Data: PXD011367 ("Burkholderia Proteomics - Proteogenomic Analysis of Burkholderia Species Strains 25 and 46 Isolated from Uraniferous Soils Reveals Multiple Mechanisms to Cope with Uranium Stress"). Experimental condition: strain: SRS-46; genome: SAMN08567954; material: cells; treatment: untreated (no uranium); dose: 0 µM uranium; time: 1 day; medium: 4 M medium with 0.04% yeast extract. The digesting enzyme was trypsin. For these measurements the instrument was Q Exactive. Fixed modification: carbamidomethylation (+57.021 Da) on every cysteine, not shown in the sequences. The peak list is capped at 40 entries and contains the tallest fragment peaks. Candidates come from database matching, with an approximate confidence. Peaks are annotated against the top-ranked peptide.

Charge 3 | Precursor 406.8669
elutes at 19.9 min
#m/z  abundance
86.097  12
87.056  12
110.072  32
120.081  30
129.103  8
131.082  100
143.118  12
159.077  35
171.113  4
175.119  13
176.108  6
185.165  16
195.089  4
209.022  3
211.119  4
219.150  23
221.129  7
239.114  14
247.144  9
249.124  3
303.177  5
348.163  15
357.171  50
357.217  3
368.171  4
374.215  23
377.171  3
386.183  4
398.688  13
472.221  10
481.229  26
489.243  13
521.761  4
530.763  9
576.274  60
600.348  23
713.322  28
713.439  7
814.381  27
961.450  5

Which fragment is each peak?
175.12 → y1
303.18 → y2
374.22 → y3
489.24 → y4
576.27 → y5
357.17 → y6++
814.38 → y7
961.45 → y8
481.23 → y8++
530.76 → y9++
159.08 → b2
348.16 → y6-H2O++
398.69 → y7-H2O++
521.76 → y9-H2O++
131.08 → a2
143.12 → internal AV-CO
171.11 → internal AV
211.12 → internal TH-CO
219.15 → internal VF-CO
221.13 → internal FT-CO
239.11 → internal TH
247.14 → internal VF
249.12 → internal FT
368.17 → internal FTH-H2O
386.18 → internal FTH
110.07 → imm H
120.08 → imm F

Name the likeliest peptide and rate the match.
{"SAVFTHSDAQR": 0.99}

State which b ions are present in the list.
b2.

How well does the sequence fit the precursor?
The error is 0.0 ppm, given a calculated m/z of 406.8669.

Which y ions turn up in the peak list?
y1, y2, y3, y4, y5, y6, y7, y8 and y9.

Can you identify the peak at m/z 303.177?
For m/z 303.177, the assignment is y2: the last 2 residues (QR), charge 1+.